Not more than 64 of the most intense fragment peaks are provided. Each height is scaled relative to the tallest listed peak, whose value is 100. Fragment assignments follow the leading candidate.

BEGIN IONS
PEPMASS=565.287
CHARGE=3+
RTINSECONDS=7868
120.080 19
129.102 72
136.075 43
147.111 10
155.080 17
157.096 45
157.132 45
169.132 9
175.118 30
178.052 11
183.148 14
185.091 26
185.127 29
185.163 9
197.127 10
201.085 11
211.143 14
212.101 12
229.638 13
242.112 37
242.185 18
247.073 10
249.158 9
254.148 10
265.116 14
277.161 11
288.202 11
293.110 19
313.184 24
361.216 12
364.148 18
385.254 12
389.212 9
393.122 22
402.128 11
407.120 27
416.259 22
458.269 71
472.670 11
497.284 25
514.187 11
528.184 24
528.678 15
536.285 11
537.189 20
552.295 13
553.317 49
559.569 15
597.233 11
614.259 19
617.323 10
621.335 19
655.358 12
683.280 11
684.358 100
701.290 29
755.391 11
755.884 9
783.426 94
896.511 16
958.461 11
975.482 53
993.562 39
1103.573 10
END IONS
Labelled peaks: y1 +R at 175.118, y2 +L at 288.202, y3 +Q at 416.259, y4 +H at 553.317, y4 2+ at 277.161, y5 +M at 684.358, y6 +V at 783.426, y7 +L at 896.511, y8 +P at 993.562, y8 2+ at 497.284, b2 +SP at 185.091, b3 +G at 242.112, b7 at 701.290, b7-H2O at 683.280, a2 at 157.096, PGV internal at 254.148, PGVMDN internal at 614.259
Assignment: SPGVMDNPLVMHQLR - almost certain
Modified residues: none; Elemental formula: C72H120N22O21S2; Intensity explained: 39%; Cleavages seen: 10 of 14; Neutral mass: 1692.839 Da

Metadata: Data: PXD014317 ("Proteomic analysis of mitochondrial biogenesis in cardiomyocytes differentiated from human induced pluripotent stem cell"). Organisms in this study: Homo sapiens and Mus musculus. Sample details: material: iPSC-derived cardiomyocytes; time: day 40 of differentiation; extract: mitochondria-enriched protein extract. Enzyme: trypsin. Acquisition was done on Q Exactive.